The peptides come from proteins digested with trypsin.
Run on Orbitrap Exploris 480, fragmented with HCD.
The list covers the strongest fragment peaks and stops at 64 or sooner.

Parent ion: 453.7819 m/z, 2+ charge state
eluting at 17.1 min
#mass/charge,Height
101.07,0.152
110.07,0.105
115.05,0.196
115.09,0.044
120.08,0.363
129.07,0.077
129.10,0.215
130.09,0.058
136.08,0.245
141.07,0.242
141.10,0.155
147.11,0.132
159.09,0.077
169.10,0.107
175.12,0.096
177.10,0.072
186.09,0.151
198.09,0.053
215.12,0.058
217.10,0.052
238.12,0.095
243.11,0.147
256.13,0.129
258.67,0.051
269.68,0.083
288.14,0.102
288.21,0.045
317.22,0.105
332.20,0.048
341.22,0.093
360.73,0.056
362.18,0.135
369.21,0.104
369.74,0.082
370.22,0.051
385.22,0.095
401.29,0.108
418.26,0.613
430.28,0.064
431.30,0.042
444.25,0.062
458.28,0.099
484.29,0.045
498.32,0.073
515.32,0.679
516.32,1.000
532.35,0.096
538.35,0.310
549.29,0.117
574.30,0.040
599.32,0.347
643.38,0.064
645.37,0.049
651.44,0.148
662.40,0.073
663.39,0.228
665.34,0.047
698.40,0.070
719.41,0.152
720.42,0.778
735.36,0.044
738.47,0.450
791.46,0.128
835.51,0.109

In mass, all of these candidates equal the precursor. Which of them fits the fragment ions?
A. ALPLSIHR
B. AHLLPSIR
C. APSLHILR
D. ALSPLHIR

Best fit: C

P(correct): 99%
Assignments:
mz,ion
418.26,y7²⁺
738.47,y6
538.35,y4
141.10,a2
651.44,y5
256.13,b3
835.51,y7
401.29,y3
169.10,b2
110.07,immonium H
369.21,b4
175.12,y1
238.12,b3-H2O
341.22,a4
269.68,y4²⁺
369.74,y6²⁺
360.73,y6-H2O²⁺
288.21,y2